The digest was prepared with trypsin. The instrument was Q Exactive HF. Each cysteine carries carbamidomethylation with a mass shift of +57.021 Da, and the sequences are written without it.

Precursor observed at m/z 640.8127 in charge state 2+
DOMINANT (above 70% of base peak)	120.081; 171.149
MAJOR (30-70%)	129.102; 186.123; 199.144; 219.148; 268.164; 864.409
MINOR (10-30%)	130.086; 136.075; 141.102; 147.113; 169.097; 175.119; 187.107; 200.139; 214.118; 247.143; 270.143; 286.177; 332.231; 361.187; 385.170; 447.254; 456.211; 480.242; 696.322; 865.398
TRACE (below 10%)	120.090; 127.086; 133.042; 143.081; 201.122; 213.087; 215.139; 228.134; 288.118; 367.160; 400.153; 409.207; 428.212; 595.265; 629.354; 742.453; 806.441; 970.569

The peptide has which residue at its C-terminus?
The residue is lysine (K).

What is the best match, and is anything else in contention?
VVSMPATDAFDK, probability 0.99

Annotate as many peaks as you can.
imm. F at 120.081, y1-H2O+ at 129.102, y1-NH3+ at 130.086, internal-PA-CO at 141.102, y1+ at 147.113, internal-PA at 169.097, a2+ at 171.149, internal-VS at 187.107, b2+ at 199.144, b3-H2O+ at 268.164, internal-PAT at 270.143, b3+ at 286.177, internal-ATD at 288.118, internal-PATD at 385.170, y3+ at 409.207, internal-PATDA at 456.211, y4+ at 480.242, y5+ at 595.265, y6+ at 696.322, y8+ at 864.409

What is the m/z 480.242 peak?
The ion y4+ accounts for m/z 480.242: the last 4 residues (AFDK), charge 1+.